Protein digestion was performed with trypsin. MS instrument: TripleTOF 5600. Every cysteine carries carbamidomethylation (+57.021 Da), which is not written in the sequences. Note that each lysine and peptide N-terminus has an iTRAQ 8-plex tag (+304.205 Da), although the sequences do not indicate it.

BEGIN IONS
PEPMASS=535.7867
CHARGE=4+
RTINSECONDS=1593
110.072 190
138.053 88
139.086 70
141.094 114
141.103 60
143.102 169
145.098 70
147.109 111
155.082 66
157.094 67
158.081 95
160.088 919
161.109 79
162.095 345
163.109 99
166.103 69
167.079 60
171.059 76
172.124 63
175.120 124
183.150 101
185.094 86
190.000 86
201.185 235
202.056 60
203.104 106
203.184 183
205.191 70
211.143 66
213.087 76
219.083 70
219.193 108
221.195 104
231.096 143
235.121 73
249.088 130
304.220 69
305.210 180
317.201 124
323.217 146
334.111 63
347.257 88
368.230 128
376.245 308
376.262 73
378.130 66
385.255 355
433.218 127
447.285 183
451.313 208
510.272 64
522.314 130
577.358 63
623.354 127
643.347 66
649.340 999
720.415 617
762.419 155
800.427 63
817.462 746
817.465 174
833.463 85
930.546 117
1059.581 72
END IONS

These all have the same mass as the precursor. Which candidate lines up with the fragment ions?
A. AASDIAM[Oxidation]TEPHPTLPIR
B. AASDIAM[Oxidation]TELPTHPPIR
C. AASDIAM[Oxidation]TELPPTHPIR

Answer: C, AASDIAM[Oxidation]TELPPTHPIR. Matched b and y ions per candidate: 9 for A, 11 for B and 13 for C.

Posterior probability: 0.99
Ion assignments: {"b4": 649.340, "y6": 720.415, "y3": 385.255, "b1": 376.245, "immonium H": 110.072, "b2": 447.285, "cleaved tag": 305.210, "y7": 817.465, "b5": 762.419, "y4": 522.314, "y3-17": 368.230, "internal PPTH": 433.218, "y5": 623.354, "y1": 175.120, "y8": 930.546, "b6": 833.463, "y9": 1059.581, "internal M[Oxidation]TE": 378.130, "y7-17": 800.427}